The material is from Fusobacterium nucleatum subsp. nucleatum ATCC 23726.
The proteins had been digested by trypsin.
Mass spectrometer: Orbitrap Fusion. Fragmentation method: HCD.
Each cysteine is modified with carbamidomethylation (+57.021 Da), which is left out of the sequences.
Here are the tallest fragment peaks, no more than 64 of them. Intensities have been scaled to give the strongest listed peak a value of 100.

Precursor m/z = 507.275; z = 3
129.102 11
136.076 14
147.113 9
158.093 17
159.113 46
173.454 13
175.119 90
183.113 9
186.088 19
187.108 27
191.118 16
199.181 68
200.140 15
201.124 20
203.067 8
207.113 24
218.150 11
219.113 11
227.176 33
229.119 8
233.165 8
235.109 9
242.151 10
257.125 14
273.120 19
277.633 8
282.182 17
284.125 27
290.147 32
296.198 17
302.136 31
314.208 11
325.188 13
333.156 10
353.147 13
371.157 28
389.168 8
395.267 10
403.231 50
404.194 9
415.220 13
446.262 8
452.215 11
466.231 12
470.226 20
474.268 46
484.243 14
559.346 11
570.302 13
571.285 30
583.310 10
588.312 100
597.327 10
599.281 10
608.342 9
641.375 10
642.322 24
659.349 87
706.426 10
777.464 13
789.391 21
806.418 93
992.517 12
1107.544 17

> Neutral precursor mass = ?
Applying (m/z − 1.00728) × 3 yields 1518.803 Da.

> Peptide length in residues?
The peptide has 14 residues.

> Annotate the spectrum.
175.119 y1, 290.147 y2, 403.231 y3, 474.268 y4, 588.312 y5, 659.349 y6, 806.418 y7, 992.517 y9, 1107.544 y10, 227.176 b2, 314.208 b3, 158.093 y1-NH3, 273.120 y2-NH3, 570.302 y5-H2O, 571.285 y5-NH3, 642.322 y6-NH3, 789.391 y7-NH3, 296.198 b3-H2O, 395.267 b4-H2O, 597.327 b6-H2O, 199.181 a2, 159.113 int SV-CO, 183.113 int LS-H2O, 186.088 int AN, 187.108 int SV, 191.118 int FA-CO, 201.124 int LS, 203.067 int DS, 219.113 int FA, 229.119 int ID, 257.125 int ANA, 284.125 int SVD-H2O, 302.136 int SVD, 333.156 int FAN, 389.168 int SVDS, 404.194 int FANA, 415.220 int LSVD

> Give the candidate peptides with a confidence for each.
ILSVDSVFANAIDR
Probability: 99%

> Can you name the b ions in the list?
b2 and b3.

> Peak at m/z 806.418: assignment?
The identity of the m/z 806.418 peak is y7: the last 7 residues (FANAIDR), charge 1+.

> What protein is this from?
Ribose-phosphate pyrophosphokinase (prs, Q8RHM2), residues 291 to 304.

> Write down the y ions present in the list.
y1, y2, y3, y4, y5, y6, y7, y9 and y10.